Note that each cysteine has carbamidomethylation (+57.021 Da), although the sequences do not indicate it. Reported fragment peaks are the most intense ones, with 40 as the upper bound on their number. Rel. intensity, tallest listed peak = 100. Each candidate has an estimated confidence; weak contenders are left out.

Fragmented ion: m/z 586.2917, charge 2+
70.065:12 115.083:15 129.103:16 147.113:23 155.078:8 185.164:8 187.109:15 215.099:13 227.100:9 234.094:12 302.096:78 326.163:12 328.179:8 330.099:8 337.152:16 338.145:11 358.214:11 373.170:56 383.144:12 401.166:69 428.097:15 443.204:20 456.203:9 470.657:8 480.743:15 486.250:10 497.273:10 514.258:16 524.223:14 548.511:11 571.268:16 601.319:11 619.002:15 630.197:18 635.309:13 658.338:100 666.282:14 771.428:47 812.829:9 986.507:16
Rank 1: ADDVIGPEVEK (90%)
Mods: none
Molecular formula: C50H82N12O20
Mass error: -6.8 ppm
Cleavages seen: 5 of 10
Protein match: Phosphoglycerate kinase (L484_003011, W9R524)
Location: 167-177
Measured neutral mass: 1170.569 Da
Order not fixed by the main ion series: A1-D3, P7-E10
Ion assignments: 658.34 [y6], 302.10 [b3], 401.17 [b4], 373.17 [a4], 771.43 [y7], 147.11 [y1], 514.26 [b5], 129.10 [y1-H2O], 571.27 [b6], 70.07 [Imm-P], 601.32 [y5], 486.25 [y4-H2O], 227.10 [internal PE]

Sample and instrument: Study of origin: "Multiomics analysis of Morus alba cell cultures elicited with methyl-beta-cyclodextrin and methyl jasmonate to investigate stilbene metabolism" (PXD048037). The sample was sourced from Morus alba. Morus alba cell suspension cultures were elicited with methyl-beta-cyclodextrin plus methyl jasmonate to study stilbene biosynthesis. Elicited and control cultures were sampled over a time course, and label-free proteomics was run at 24, 48 and 72 hours alongside RNA-seq used to reannotate the genome. The sample: material: suspension culture cells; extract: total protein, phenol extraction, tryptic digest. Proteins were subjected to digestion with trypsin. The mass spectrometer used was 6550 iFunnel Q-TOF LC/MS, with CID as the fragmentation method.